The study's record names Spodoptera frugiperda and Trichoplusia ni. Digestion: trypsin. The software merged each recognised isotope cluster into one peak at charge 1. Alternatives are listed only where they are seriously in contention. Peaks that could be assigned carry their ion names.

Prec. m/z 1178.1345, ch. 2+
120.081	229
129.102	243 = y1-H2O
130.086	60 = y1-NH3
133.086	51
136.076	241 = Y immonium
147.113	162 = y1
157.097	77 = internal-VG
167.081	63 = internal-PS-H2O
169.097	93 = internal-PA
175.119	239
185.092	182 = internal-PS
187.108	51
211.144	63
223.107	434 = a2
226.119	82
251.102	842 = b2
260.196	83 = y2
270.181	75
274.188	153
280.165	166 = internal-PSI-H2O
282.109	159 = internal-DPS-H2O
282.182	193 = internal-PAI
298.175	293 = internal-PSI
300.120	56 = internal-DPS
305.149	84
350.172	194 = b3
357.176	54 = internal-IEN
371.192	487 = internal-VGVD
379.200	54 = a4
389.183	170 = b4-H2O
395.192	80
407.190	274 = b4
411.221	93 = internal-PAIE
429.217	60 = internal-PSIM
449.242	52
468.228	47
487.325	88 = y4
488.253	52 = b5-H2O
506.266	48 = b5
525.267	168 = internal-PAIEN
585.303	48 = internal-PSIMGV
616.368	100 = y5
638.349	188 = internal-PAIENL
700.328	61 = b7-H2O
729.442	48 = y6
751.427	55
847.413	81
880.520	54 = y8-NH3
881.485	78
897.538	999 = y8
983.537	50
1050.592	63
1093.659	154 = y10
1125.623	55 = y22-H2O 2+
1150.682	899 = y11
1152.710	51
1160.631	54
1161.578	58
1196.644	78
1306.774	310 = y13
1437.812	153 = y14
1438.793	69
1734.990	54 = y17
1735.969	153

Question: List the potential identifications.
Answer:
1. SYVGVDPSIMGVGPVPAIENLLK (prob. 99%)

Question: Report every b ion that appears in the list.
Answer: b2, b3, b4 and b5.

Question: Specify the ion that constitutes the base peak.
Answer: m/z 897.538 is identified as y8, representing the last 8 residues (PAIENLLK), charge 1+.

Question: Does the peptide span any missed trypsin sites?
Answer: None.

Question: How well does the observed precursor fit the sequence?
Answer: Theoretical m/z 1178.1351; mass error -0.5 ppm.